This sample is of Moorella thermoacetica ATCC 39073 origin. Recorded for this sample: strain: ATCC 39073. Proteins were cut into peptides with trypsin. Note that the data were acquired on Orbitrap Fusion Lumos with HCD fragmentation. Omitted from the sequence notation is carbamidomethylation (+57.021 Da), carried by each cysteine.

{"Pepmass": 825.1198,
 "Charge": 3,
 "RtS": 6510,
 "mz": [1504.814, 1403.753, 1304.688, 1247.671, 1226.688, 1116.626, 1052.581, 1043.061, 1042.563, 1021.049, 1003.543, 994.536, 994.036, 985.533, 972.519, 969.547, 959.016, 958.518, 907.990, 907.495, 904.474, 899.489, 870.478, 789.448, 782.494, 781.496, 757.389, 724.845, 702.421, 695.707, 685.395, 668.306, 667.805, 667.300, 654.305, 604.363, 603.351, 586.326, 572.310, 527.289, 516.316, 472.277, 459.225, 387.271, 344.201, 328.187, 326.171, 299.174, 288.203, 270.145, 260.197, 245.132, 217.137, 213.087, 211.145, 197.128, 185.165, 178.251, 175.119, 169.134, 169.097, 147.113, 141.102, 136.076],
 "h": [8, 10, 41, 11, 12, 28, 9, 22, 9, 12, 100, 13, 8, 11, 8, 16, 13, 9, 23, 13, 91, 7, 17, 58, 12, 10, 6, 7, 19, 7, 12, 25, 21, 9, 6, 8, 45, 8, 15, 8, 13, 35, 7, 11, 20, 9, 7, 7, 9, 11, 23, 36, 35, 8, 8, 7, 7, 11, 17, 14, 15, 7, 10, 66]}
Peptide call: IMVVELGQVTVGMIVDSVSEVLR
Match confidence: 99%
Modified residues: none
Formula: C108H189N27O34S2
Intensity explained: 58%
Neutral mass: 2472.338 Da
Order taken from the database: I1-M2, V4-E5, G7-Q8
Peak labels: 175.119: y1 +R, 288.203: y2 +L, 387.271: y3 +V, 516.316: y4 +E, 603.351: y5 +S, 702.421: y6 +V, 789.448: y7 +S, 904.474: y8 +D, 1003.543: y9 +V, 1116.626: y10 +I, 1247.671: y11 +M, 1304.688: y12 +G, 1403.753: y13 +V, 1504.814: y14 +T, 245.132: b2 +IM, 344.201: b3 +V, 572.310: b5 +VE, 685.395: b6 +L, 870.478: b8 +GQ, 969.547: b9 +V, 1226.688: b12 +TVG, 586.326: y5-NH3, 985.533: y9-H2O, 1052.581: b10-H2O, 217.137: a2, 299.174: internal LGQ, 328.187: internal VVE, 459.225: internal MVVE